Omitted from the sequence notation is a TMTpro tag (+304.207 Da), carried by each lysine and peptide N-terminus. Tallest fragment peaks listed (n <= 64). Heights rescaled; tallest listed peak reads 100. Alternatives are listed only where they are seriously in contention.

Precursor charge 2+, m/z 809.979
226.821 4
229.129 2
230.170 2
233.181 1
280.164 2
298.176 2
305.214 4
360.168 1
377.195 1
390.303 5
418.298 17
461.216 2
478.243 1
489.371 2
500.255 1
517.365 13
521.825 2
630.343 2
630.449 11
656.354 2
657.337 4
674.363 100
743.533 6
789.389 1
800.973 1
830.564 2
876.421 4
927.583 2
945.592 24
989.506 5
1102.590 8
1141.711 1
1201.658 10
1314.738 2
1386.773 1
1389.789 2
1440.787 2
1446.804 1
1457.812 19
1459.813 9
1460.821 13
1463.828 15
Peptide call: LVLLSDPVTMAR, probability 99%
Calculated mass: 1617.9449 Da
Bonds covered: 8 of 11
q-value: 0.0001
Measured neutral mass: 1617.943 Da
Stretches of unproven order: P7-V8, M10-R12
Peaks accounted for:
226.821 4 n/a
229.129 2 y2-17
230.170 2 n/a
233.181 1 n/a
280.164 2 internal-PVT-18
298.176 2 internal-PVT
305.214 4 cleaved tag
360.168 1 y3-17
377.195 1 y3
390.303 5 a1
418.298 17 b1
461.216 2 y4-17
478.243 1 y4
489.371 2 a2
500.255 1 internal-PVTMA
517.365 13 b2
521.825 2 n/a
630.343 2 n/a
630.449 11 b3
656.354 2 y6-18
657.337 4 y6-17
674.363 100 y6
743.533 6 b4
789.389 1 y7
800.973 1 precursor-18(2+)
830.564 2 b5
876.421 4 y8
927.583 2 b6-18
945.592 24 b6
989.506 5 y9
1102.590 8 y10
1141.711 1 b8
1201.658 10 y11
1314.738 2 n/a
1386.773 1 n/a
1389.789 2 n/a
1440.787 2 n/a
1446.804 1 n/a
1457.812 19 n/a
1459.813 9 n/a
1460.821 13 n/a
1463.828 15 n/a

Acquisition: The digest was prepared with trypsin. Measurements were performed with Orbitrap Fusion Lumos as the instrument.